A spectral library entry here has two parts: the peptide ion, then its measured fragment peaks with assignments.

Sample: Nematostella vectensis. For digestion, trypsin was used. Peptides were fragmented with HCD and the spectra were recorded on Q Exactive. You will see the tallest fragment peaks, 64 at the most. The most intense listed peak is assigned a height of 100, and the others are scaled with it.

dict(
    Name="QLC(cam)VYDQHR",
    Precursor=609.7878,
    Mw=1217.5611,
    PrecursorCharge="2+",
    peakList={86.097: (47, "imm. L/I"), 97.933: 8, 101.071: (23, "a1"), 110.072: (33, "imm. H"), 120.081: 18, 128.082: 7, 129.066: 41, 129.102: 73, 130.086: 18, 133.043: (54, "imm. C(cam)"), 140.047: 20, 146.092: 40, 147.112: 23, 158.093: (6, "y1-NH3"), 169.098: 6, 169.133: 7, 175.119: (37, "y1"), 196.145: 25, 197.129: 27, 199.180: 7, 212.102: 8, 214.155: (39, "a2"), 217.082: 21, 224.139: (23, "b2-H2O"), 225.123: (6, "b2-NH3"), 226.154: 7, 232.111: 8, 242.150: (15, "b2"), 243.091: 17, 244.075: 18, 245.076: 37, 246.077: 6, 255.042: 6, 261.101: 6, 271.086: 8, 272.070: 15, 289.097: 29, 312.178: (6, "y2"), 355.072: 6, 358.159: 6, 384.167: (6, "b3-H2O"), 385.154: (46, "b3-NH3"), 393.214: 7, 402.182: (7, "b3"), 440.238: (31, "y3"), 466.237: 50, 489.216: (14, "y7^2"), 535.749: 6, 555.261: (16, "y4"), 587.816: 18, 592.268: 8, 600.780: (55, "precursor-H2O^2"), 601.278: (100, "precursor-NH3^2"), 616.269: 33, 649.339: 7, 679.339: 16, 718.323: (66, "y5"), 735.885: 9, 736.379: 9, 817.390: (34, "y6"), 834.410: 6, 931.465: 67, 960.404: (8, "y7-NH3"), 977.423: (41, "y7")}
)
Assignment confidence: very strong

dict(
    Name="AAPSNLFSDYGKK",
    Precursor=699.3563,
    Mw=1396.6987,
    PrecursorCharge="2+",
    peakList={97.931: 2, 97.937: 2, 110.072: 5, 113.597: 1, 115.087: (13, "a2"), 120.081: (6, "imm. F"), 127.087: 6, 129.102: (27, "y1-H2O"), 130.086: (9, "y1-NH3"), 133.043: 3, 136.076: (6, "imm. Y"), 143.082: (10, "b2"), 147.113: (12, "y1"), 157.097: (11, "internal PS-CO"), 175.089: 2, 175.120: 4, 185.092: (14, "internal PS"), 186.124: (6, "internal GK"), 200.139: (2, "internal NL-CO"), 201.124: 1, 213.160: 2, 228.133: (3, "internal NL"), 250.294: 2, 275.208: (2, "y2"), 279.097: (1, "internal DY"), 281.125: (10, "internal PSN-H2O"), 299.135: (19, "internal PSN"), 315.167: (2, "internal SNL"), 315.201: (3, "y3-NH3"), 332.227: (6, "y3"), 345.226: 2, 347.231: 1, 349.184: (1, "y6^2"), 357.253: 2, 384.224: 8, 412.219: (10, "internal PSNL"), 424.184: (2, "b5-NH3"), 475.313: 3, 495.293: (17, "y4"), 531.291: 2, 536.769: 1, 558.803: 3, 559.285: (2, "internal PSNLF"), 579.792: (8, "y10^2"), 610.319: (2, "y5"), 619.312: (7, "y11-H2O^2"), 619.807: (17, "y11-NH3^2"), 628.319: (100, "y11^2"), 628.403: 2, 659.290: 1, 663.839: (6, "y12^2"), 697.349: (14, "y6"), 761.351: 5, 790.471: 2, 826.415: (1, "y7-H2O"), 844.419: (33, "y7"), 926.368: 1, 957.506: (15, "y8"), 958.492: 3, 990.530: 2, 1032.559: 2, 1071.548: (14, "y9"), 1158.576: (17, "y10"), 1255.619: (9, "y11")}
)
Assignment confidence: very strong

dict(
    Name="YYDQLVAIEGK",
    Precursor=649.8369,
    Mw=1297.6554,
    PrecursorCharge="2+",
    peakList={91.055: 3, 101.071: (5, "imm. Q"), 104.053: 5, 110.072: 28, 119.050: 3, 120.081: 13, 129.102: (17, "y1-H2O"), 130.086: (3, "y1-NH3"), 136.076: (100, "imm. Y"), 143.118: (4, "internal VA-CO"), 147.113: (7, "y1"), 153.066: 4, 156.077: 3, 159.091: 3, 170.092: 15, 171.113: (8, "internal VA"), 175.119: 5, 185.129: (2, "internal AI"), 186.124: (3, "y2-H2O"), 197.129: 2, 199.180: 6, 201.123: 2, 204.134: (11, "y2"), 215.139: 7, 217.137: 2, 218.096: 13, 227.175: 2, 239.175: 2, 244.092: (7, "internal DQ"), 246.091: 10, 266.163: 3, 284.170: 4, 284.197: (9, "internal LVA"), 299.139: (53, "a2"), 315.166: (8, "y3-H2O"), 327.133: (9, "b2"), 333.177: (10, "y3"), 357.177: (6, "internal DQL"), 359.174: 3, 407.156: (4, "internal YDQ"), 442.162: (5, "b3"), 446.261: (7, "y4"), 456.244: (3, "internal DQLV"), 459.182: 3, 517.298: (13, "y5"), 527.283: 3, 572.286: 2, 616.367: (13, "y6"), 640.370: 2, 729.453: (6, "y7"), 743.871: 3, 793.899: 5, 794.397: 9, 815.358: 3, 840.486: (3, "y8-NH3"), 841.439: 4, 850.438: 3, 850.940: 4, 857.511: (4, "y8"), 902.399: 14, 940.510: 2, 972.535: (19, "y9"), 1015.483: 8, 1135.594: (4, "y10")}
)
Assignment confidence: very strong

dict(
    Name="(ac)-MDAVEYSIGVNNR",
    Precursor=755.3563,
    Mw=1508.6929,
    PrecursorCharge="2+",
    peakList={120.081: 22, 129.102: (16, "internal GV-CO"), 133.043: 7, 136.076: (16, "imm. Y"), 147.112: 7, 157.097: (50, "internal GV"), 159.092: 8, 171.112: (6, "internal AV"), 174.058: (15, "b1"), 175.119: (12, "y1"), 187.071: (4, "internal DA"), 187.107: 8, 200.139: 13, 201.123: (6, "internal SI"), 202.082: 3, 205.100: 46, 221.129: 19, 226.118: 7, 228.133: 3, 229.119: (3, "internal VE"), 233.095: 70, 249.123: 7, 249.160: 4, 289.084: (50, "b2"), 301.149: 7, 320.161: 4, 332.127: (20, "a3"), 332.163: 9, 347.228: 9, 360.122: (100, "b3"), 391.198: 3, 403.204: (19, "y3"), 415.182: (3, "internal DAVE"), 431.194: (3, "a4"), 444.245: 14, 459.190: (44, "b4"), 478.270: 9, 498.200: 4, 502.273: (9, "y4"), 515.229: 3, 559.294: (42, "y5"), 588.232: (19, "b5"), 591.349: 7, 626.864: 26, 655.430: 4, 672.380: (17, "y6"), 749.424: 7, 759.407: (28, "y7"), 791.467: 7, 878.500: 37, 922.473: (31, "y8"), 977.565: 11, 991.542: 4, 1005.525: 3, 1033.527: 4, 1034.509: 3, 1051.517: (39, "y9"), 1091.604: 9, 1120.596: 3, 1150.574: (9, "y10"), 1178.641: 20, 1252.713: 10, 1262.658: 3, 1277.703: 11}
)
Assignment confidence: very strong